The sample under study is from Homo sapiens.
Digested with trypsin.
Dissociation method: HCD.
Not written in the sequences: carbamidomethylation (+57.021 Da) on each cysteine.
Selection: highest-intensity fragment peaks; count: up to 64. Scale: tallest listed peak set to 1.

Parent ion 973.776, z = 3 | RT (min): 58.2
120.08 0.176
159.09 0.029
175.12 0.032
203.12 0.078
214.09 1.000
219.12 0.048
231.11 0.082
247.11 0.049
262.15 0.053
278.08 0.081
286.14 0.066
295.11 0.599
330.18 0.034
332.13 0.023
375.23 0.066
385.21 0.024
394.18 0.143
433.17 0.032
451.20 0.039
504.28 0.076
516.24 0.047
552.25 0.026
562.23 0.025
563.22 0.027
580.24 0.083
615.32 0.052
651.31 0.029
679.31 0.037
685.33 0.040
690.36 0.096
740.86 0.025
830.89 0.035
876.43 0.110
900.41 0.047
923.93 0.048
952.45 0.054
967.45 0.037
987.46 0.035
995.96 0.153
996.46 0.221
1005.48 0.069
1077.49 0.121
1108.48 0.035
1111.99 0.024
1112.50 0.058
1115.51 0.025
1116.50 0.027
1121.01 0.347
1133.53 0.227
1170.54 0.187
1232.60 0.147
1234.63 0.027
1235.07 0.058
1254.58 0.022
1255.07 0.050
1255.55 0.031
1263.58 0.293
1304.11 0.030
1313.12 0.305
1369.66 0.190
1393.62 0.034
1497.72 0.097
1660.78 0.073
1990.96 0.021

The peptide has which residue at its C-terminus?
R (arginine).

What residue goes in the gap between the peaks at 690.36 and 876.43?
A residue mass of 186.08, that of tryptophan (W), matches the observed gap of 186.07.

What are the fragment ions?
- y1, 175.12
- y2, 262.15
- y3, 375.23
- y4, 504.28
- y5, 690.36
- y6, 876.43
- y7, 1005.48
- y8, 1133.53
- y9, 1232.60
- y10, 1369.66
- y10^2, 685.33
- y11, 1497.72
- y12, 1660.78
- y12^2, 830.89
- y13^2, 923.93
- y14^2, 967.45
- y15^2, 995.96
- y16^2, 1077.49
- y17^2, 1121.01
- y18^2, 1170.54
- y19^2, 1235.07
- y20^2, 1263.58
- y21^2, 1313.12
- b2, 295.11
- b3, 394.18
- b4, 451.20
- b5, 580.24
- b6, 679.31
- y7-18, 987.46
- y17-17^2, 1112.50
- y20-18^2, 1254.58
- y20-17^2, 1255.07
- y21-18^2, 1304.11
- b2-64, 231.11
- b3-64, 330.18
- b5-64, 516.24
- b5-18, 562.23
- b6-64, 615.32
- a6, 651.31
- int M[+15.9949]V-28, 219.12
- int M[+15.9949]V, 247.11
- int VGE, 286.14
- int VGEV, 385.21
- int M[+15.9949]VGE, 433.17
- imm F, 120.08
- imm W, 159.09
- y15^2+i, 996.46

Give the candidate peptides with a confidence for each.
FM[+15.9949]VGEVSYGSWYQHVQEWWELSR - 0.99

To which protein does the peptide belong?
Sulfotransferase 1A1 (SULT1A1, P50225), residues 162 to 184.